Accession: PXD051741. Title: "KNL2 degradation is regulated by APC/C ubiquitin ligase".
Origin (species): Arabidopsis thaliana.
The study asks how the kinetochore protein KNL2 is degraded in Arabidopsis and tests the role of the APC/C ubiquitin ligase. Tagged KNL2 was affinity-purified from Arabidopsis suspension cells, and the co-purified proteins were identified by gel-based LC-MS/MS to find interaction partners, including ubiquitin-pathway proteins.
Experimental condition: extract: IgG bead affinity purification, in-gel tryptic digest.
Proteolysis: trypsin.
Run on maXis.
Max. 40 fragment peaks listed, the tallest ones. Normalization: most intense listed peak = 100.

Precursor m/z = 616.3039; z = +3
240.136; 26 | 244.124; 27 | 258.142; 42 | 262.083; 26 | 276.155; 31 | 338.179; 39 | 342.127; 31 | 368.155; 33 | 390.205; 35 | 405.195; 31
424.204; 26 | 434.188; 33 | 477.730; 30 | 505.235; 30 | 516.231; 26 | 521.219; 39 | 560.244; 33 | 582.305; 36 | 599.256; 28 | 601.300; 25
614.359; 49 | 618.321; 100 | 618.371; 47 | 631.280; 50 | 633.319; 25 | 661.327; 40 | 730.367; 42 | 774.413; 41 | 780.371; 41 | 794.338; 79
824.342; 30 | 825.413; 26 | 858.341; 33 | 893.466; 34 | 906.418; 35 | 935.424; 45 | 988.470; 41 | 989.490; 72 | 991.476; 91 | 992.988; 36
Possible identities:
#1 KLEETEHSLFDLEEK, 0.90
Mods: none | Molecular formula: C81H127N19O30 | Theoretical neutral mass: 1845.8996 Da | Precursor mass error: -5.3 ppm | Matched intensity: 17% | Bonds covered: 6 of 14 | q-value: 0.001
Peak assignments: {"y2-H2O+": 258.14, "y2+": 276.16, "y3+": 405.20, "b8++": 477.73, "y5+": 633.32, "b6+": 730.37, "y6+": 780.37, "y7+": 893.47}